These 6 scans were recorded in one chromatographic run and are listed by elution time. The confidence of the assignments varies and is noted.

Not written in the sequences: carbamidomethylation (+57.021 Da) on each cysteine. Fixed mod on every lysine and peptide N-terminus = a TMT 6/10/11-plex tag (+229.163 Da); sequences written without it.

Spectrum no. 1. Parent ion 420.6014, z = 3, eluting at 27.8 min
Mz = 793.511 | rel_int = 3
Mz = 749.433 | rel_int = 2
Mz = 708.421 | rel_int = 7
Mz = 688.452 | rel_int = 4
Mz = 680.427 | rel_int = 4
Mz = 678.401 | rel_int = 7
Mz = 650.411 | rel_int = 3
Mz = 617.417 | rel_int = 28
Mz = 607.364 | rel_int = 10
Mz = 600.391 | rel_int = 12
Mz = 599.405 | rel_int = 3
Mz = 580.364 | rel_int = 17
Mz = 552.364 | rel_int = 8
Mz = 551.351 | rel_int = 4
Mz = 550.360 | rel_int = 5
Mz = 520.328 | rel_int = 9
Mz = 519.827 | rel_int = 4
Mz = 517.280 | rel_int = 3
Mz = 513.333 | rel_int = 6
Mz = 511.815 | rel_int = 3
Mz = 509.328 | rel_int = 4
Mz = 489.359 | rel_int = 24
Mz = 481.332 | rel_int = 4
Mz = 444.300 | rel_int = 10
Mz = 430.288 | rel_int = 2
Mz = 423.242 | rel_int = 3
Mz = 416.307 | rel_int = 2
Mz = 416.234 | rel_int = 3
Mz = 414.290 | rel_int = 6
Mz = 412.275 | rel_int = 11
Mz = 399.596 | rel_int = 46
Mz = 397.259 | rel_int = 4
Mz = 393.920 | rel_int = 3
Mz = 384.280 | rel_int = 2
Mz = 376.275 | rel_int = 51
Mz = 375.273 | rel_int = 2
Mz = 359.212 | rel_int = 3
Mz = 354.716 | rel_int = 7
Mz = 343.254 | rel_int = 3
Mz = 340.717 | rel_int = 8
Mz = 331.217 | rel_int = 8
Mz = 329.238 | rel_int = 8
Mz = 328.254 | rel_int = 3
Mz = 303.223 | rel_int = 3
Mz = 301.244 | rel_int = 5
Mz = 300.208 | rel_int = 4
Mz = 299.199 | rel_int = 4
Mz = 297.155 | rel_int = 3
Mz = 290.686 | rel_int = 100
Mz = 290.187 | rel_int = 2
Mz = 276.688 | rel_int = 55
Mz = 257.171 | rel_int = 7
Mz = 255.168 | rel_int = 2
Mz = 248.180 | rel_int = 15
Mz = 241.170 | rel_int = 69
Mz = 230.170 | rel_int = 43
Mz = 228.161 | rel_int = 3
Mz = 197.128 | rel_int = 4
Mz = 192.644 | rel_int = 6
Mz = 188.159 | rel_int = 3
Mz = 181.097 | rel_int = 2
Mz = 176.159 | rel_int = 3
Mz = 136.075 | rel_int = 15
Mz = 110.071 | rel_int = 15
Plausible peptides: no reliable match

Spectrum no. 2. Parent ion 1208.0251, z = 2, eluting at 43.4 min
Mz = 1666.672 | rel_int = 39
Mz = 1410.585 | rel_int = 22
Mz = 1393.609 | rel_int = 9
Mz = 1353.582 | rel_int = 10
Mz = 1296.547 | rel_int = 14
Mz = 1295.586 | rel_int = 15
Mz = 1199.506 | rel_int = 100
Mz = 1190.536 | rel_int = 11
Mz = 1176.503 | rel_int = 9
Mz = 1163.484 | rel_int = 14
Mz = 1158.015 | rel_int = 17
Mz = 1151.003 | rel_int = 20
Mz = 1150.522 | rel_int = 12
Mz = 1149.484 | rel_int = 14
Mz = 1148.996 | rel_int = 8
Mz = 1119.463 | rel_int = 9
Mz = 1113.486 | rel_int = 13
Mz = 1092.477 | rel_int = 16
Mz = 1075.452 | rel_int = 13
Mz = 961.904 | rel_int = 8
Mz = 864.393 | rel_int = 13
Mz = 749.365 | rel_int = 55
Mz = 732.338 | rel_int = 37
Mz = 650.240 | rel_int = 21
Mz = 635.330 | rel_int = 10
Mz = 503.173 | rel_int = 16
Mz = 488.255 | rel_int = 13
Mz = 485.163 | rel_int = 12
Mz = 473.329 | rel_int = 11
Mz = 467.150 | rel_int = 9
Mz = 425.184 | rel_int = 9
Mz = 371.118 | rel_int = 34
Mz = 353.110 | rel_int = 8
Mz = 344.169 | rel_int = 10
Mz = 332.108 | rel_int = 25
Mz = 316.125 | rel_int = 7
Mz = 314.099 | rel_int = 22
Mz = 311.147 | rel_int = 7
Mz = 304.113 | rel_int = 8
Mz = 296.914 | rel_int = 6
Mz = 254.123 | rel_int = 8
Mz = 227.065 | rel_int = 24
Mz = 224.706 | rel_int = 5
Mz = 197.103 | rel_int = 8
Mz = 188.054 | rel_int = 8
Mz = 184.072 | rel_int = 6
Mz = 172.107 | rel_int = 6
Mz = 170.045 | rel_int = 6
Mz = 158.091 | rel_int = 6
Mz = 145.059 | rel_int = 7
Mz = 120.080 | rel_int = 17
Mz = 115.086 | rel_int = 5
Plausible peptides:
1. M[Oxidation]QNWCPSWSEDETLCAR (fair)
Fragment annotation:
Mz = 1666.672 | rel_int = 39 | ann = ?
Mz = 1410.585 | rel_int = 22 | ann = ?
Mz = 1393.609 | rel_int = 9 | ann = ?
Mz = 1353.582 | rel_int = 10 | ann = y11
Mz = 1296.547 | rel_int = 14 | ann = ?
Mz = 1295.586 | rel_int = 15 | ann = ?
Mz = 1199.506 | rel_int = 100 | ann = precursor-NH3++
Mz = 1190.536 | rel_int = 11 | ann = ?
Mz = 1176.503 | rel_int = 9 | ann = ?
Mz = 1163.484 | rel_int = 14 | ann = ?
Mz = 1158.015 | rel_int = 17 | ann = ?
Mz = 1151.003 | rel_int = 20 | ann = ?
Mz = 1150.522 | rel_int = 12 | ann = ?
Mz = 1149.484 | rel_int = 14 | ann = ?
Mz = 1148.996 | rel_int = 8 | ann = ?
Mz = 1119.463 | rel_int = 9 | ann = ?
Mz = 1113.486 | rel_int = 13 | ann = ?
Mz = 1092.477 | rel_int = 16 | ann = ?
Mz = 1075.452 | rel_int = 13 | ann = ?
Mz = 961.904 | rel_int = 8 | ann = ?
Mz = 864.393 | rel_int = 13 | ann = y7
Mz = 749.365 | rel_int = 55 | ann = y6
Mz = 732.338 | rel_int = 37 | ann = y6-NH3
Mz = 650.240 | rel_int = 21 | ann = ?
Mz = 635.330 | rel_int = 10 | ann = ?
Mz = 503.173 | rel_int = 16 | ann = ?
Mz = 488.255 | rel_int = 13 | ann = ?
Mz = 485.163 | rel_int = 12 | ann = ?
Mz = 473.329 | rel_int = 11 | ann = ?
Mz = 467.150 | rel_int = 9 | ann = ?
Mz = 425.184 | rel_int = 9 | ann = ?
Mz = 371.118 | rel_int = 34 | ann = ?
Mz = 353.110 | rel_int = 8 | ann = ?
Mz = 344.169 | rel_int = 10 | ann = ?
Mz = 332.108 | rel_int = 25 | ann = internal-SED
Mz = 316.125 | rel_int = 7 | ann = ?
Mz = 314.099 | rel_int = 22 | ann = internal-SED-H2O
Mz = 311.147 | rel_int = 7 | ann = ?
Mz = 304.113 | rel_int = 8 | ann = ?
Mz = 296.914 | rel_int = 6 | ann = ?
Mz = 254.123 | rel_int = 8 | ann = ?
Mz = 227.065 | rel_int = 24 | ann = ?
Mz = 224.706 | rel_int = 5 | ann = ?
Mz = 197.103 | rel_int = 8 | ann = ?
Mz = 188.054 | rel_int = 8 | ann = ?
Mz = 184.072 | rel_int = 6 | ann = ?
Mz = 172.107 | rel_int = 6 | ann = ?
Mz = 170.045 | rel_int = 6 | ann = ?
Mz = 158.091 | rel_int = 6 | ann = y1-NH3
Mz = 145.059 | rel_int = 7 | ann = ?
Mz = 120.080 | rel_int = 17 | ann = ?
Mz = 115.086 | rel_int = 5 | ann = ?

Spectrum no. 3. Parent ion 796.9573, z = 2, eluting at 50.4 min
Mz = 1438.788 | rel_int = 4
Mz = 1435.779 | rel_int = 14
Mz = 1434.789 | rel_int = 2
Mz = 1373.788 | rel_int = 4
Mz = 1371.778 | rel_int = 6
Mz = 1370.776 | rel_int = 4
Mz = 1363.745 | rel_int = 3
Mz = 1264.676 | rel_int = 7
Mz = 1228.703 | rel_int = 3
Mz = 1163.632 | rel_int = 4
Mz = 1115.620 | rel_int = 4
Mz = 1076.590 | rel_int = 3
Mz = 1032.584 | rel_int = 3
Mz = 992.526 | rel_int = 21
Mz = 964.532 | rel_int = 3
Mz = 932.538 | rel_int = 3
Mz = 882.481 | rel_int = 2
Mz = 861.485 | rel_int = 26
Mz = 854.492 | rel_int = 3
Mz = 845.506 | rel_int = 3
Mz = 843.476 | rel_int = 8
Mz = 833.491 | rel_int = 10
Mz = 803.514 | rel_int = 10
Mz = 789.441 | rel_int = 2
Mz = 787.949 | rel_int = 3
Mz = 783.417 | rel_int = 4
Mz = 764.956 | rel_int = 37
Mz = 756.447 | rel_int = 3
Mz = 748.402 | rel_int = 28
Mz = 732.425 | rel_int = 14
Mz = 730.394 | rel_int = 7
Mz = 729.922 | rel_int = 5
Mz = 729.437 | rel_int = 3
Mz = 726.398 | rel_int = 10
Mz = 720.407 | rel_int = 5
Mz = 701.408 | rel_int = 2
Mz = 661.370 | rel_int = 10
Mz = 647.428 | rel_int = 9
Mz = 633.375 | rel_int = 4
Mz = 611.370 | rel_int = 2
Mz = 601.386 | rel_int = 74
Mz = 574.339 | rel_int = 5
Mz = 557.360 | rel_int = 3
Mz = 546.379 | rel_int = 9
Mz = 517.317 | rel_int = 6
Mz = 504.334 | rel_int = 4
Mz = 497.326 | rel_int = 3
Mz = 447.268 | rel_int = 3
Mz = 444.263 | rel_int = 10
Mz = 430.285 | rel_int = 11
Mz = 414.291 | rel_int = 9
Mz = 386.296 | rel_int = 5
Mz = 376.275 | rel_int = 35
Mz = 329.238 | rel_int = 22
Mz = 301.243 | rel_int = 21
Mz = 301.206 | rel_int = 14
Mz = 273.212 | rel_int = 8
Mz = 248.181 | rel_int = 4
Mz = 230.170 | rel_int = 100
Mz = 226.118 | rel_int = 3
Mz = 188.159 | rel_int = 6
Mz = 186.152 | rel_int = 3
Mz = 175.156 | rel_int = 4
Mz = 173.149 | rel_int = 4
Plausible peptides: unknown

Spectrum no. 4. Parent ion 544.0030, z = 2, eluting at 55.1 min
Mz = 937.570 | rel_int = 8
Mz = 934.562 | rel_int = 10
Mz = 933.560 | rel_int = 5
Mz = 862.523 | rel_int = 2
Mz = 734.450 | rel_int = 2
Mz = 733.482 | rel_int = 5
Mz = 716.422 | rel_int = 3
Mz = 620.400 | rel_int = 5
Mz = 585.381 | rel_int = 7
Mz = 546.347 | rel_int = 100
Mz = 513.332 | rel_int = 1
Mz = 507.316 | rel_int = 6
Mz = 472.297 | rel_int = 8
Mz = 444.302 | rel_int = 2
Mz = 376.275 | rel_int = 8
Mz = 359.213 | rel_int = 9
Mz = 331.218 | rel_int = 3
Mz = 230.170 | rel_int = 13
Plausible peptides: none found

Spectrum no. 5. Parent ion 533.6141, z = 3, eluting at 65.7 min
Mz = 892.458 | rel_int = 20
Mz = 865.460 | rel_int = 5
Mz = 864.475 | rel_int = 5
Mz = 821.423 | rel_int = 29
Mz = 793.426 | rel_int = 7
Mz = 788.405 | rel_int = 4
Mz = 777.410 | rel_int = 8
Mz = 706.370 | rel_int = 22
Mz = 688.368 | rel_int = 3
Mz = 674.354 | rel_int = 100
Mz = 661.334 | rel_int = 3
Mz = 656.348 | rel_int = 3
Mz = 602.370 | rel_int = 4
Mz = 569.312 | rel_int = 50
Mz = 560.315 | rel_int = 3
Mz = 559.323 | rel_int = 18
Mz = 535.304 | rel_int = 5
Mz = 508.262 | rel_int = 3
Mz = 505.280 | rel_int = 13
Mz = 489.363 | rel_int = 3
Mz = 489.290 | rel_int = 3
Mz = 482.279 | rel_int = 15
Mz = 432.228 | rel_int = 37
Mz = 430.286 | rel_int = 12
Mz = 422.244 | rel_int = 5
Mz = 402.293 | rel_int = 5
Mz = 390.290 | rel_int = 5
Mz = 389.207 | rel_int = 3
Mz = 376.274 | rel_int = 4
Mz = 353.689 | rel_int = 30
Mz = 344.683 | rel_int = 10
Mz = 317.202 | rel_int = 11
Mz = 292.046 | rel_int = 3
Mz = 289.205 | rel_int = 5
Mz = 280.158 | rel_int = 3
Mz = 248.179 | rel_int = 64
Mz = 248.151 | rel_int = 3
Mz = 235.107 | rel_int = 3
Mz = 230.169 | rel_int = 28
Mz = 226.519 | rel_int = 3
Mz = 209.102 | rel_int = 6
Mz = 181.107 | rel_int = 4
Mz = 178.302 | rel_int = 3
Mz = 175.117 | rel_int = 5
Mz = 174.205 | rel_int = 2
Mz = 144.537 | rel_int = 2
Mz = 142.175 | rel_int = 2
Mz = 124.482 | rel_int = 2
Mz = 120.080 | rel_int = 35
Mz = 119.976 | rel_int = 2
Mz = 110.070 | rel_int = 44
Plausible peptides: not identified

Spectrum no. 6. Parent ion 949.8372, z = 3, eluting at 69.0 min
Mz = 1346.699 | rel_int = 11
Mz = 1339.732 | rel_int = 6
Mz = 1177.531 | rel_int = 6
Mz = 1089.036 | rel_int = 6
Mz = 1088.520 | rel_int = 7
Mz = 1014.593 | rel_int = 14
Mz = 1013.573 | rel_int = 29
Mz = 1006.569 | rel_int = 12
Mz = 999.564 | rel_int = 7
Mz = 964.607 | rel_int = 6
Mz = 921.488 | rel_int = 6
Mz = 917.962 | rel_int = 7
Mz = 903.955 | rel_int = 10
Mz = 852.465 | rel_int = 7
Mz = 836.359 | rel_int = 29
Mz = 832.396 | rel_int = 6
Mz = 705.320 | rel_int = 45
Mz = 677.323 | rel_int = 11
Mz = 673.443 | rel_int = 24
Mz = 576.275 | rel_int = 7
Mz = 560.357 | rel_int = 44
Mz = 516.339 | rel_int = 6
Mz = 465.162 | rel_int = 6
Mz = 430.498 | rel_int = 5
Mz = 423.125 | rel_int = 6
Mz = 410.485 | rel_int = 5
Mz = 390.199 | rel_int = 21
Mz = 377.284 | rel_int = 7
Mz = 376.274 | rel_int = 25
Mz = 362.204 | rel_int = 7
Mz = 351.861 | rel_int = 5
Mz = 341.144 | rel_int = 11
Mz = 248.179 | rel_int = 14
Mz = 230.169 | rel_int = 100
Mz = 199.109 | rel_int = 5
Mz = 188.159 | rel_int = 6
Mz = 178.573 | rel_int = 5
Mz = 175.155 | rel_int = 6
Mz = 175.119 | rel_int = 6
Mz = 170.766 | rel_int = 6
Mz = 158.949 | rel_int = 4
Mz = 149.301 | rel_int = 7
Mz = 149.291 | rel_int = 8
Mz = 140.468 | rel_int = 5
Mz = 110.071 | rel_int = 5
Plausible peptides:
1. CWEMPENLSTKPQDLPSK (good)
Fragment annotation:
Mz = 1346.699 | rel_int = 11 | ann = ?
Mz = 1339.732 | rel_int = 6 | ann = ?
Mz = 1177.531 | rel_int = 6 | ann = ?
Mz = 1089.036 | rel_int = 6 | ann = ?
Mz = 1088.520 | rel_int = 7 | ann = ?
Mz = 1014.593 | rel_int = 14 | ann = ?
Mz = 1013.573 | rel_int = 29 | ann = y7
Mz = 1006.569 | rel_int = 12 | ann = y14++
Mz = 999.564 | rel_int = 7 | ann = ?
Mz = 964.607 | rel_int = 6 | ann = ?
Mz = 921.488 | rel_int = 6 | ann = ?
Mz = 917.962 | rel_int = 7 | ann = b11++
Mz = 903.955 | rel_int = 10 | ann = ?
Mz = 852.465 | rel_int = 7 | ann = ?
Mz = 836.359 | rel_int = 29 | ann = b4
Mz = 832.396 | rel_int = 6 | ann = ?
Mz = 705.320 | rel_int = 45 | ann = b3
Mz = 677.323 | rel_int = 11 | ann = a3
Mz = 673.443 | rel_int = 24 | ann = y4
Mz = 576.275 | rel_int = 7 | ann = b2
Mz = 560.357 | rel_int = 44 | ann = y3
Mz = 516.339 | rel_int = 6 | ann = ?
Mz = 465.162 | rel_int = 6 | ann = ?
Mz = 430.498 | rel_int = 5 | ann = ?
Mz = 423.125 | rel_int = 6 | ann = ?
Mz = 410.485 | rel_int = 5 | ann = ?
Mz = 390.199 | rel_int = 21 | ann = b1
Mz = 377.284 | rel_int = 7 | ann = ?
Mz = 376.274 | rel_int = 25 | ann = y1
Mz = 362.204 | rel_int = 7 | ann = a1
Mz = 351.861 | rel_int = 5 | ann = ?
Mz = 341.144 | rel_int = 11 | ann = internal-PEN
Mz = 248.179 | rel_int = 14 | ann = ?
Mz = 230.169 | rel_int = 100 | ann = intact tag
Mz = 199.109 | rel_int = 5 | ann = ?
Mz = 188.159 | rel_int = 6 | ann = ?
Mz = 178.573 | rel_int = 5 | ann = ?
Mz = 175.155 | rel_int = 6 | ann = ?
Mz = 175.119 | rel_int = 6 | ann = ?
Mz = 170.766 | rel_int = 6 | ann = ?
Mz = 158.949 | rel_int = 4 | ann = ?
Mz = 149.301 | rel_int = 7 | ann = ?
Mz = 149.291 | rel_int = 8 | ann = ?
Mz = 140.468 | rel_int = 5 | ann = ?
Mz = 110.071 | rel_int = 5 | ann = ?

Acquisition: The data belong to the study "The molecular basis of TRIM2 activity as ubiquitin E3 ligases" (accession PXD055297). Species in the dataset: Homo sapiens and Mus musculus. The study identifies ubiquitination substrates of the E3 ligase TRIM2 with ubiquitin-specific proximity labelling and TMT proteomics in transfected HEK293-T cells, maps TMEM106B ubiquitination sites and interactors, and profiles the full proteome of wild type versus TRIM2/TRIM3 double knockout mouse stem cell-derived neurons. Sample conditions: method: TMT isobaric labelling, high pH reversed-phase fractionation, nanoLC-MS/MS DDA; fraction: fraction 3. Enzyme: trypsin. Fragmentation method: HCD.